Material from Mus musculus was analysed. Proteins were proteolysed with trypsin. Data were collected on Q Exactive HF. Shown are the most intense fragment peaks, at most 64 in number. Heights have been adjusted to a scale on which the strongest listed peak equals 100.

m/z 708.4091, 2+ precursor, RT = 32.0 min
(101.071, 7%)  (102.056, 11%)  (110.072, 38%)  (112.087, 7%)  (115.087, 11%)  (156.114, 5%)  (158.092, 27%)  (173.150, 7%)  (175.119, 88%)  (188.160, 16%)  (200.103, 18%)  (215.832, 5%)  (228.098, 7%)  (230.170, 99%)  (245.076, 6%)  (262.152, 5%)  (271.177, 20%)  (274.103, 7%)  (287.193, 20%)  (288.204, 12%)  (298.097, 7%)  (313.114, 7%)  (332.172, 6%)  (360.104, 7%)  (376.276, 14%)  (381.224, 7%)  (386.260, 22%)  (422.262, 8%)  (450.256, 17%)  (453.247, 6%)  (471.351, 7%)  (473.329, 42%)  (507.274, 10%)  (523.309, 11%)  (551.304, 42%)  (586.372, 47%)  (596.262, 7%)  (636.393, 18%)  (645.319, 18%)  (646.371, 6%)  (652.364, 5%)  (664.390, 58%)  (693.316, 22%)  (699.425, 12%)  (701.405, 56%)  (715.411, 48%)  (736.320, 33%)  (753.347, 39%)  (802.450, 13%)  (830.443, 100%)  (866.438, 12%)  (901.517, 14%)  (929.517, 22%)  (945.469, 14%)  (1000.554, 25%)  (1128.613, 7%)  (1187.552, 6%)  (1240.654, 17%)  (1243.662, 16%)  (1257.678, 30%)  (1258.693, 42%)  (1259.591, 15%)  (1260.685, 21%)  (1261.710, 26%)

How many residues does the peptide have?
The peptide is 10 residues long.

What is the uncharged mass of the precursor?
1414.804 Da. Working: subtract the proton mass 1.00728 from the m/z, then multiply by 2.

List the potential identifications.
LK[+229.1629]DDEVAQLR
How sure: 0.99
Not ruled out: none found

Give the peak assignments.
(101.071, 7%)[immonium Q]  (102.056, 11%)[immonium E]  (110.072, 38%)[unassigned]  (112.087, 7%)[immonium R-NH3]  (115.087, 11%)[unassigned]  (156.114, 5%)[unassigned]  (158.092, 27%)[y(1)-NH3]  (173.150, 7%)[unassigned]  (175.119, 88%)[y(1)]  (188.160, 16%)[unassigned]  (200.103, 18%)[unassigned]  (215.832, 5%)[unassigned]  (228.098, 7%)[unassigned]  (230.170, 99%)[intact tag]  (245.076, 6%)[unassigned]  (262.152, 5%)[unassigned]  (271.177, 20%)[y(2)-NH3]  (274.103, 7%)[unassigned]  (287.193, 20%)[unassigned]  (288.204, 12%)[y(2)]  (298.097, 7%)[unassigned]  (313.114, 7%)[unassigned]  (332.172, 6%)[unassigned]  (360.104, 7%)[int DDE]  (376.276, 14%)[unassigned]  (381.224, 7%)[unassigned]  (386.260, 22%)[unassigned]  (422.262, 8%)[unassigned]  (450.256, 17%)[unassigned]  (453.247, 6%)[unassigned]  (471.351, 7%)[b(2)]  (473.329, 42%)[unassigned]  (507.274, 10%)[unassigned]  (523.309, 11%)[unassigned]  (551.304, 42%)[unassigned]  (586.372, 47%)[b(3)]  (596.262, 7%)[unassigned]  (636.393, 18%)[unassigned]  (645.319, 18%)[unassigned]  (646.371, 6%)[unassigned]  (652.364, 5%)[unassigned]  (664.390, 58%)[unassigned]  (693.316, 22%)[unassigned]  (699.425, 12%)[unassigned]  (701.405, 56%)[b(4)]  (715.411, 48%)[y(6)]  (736.320, 33%)[unassigned]  (753.347, 39%)[unassigned]  (802.450, 13%)[a(5)]  (830.443, 100%)[b(5)]  (866.438, 12%)[unassigned]  (901.517, 14%)[a(6)]  (929.517, 22%)[b(6)]  (945.469, 14%)[y(8)]  (1000.554, 25%)[b(7)]  (1128.613, 7%)[b(8)]  (1187.552, 6%)[unassigned]  (1240.654, 17%)[unassigned]  (1243.662, 16%)[unassigned]  (1257.678, 30%)[unassigned]  (1258.693, 42%)[unassigned]  (1259.591, 15%)[unassigned]  (1260.685, 21%)[unassigned]  (1261.710, 26%)[unassigned]

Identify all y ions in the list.
y1, y2, y6 and y8.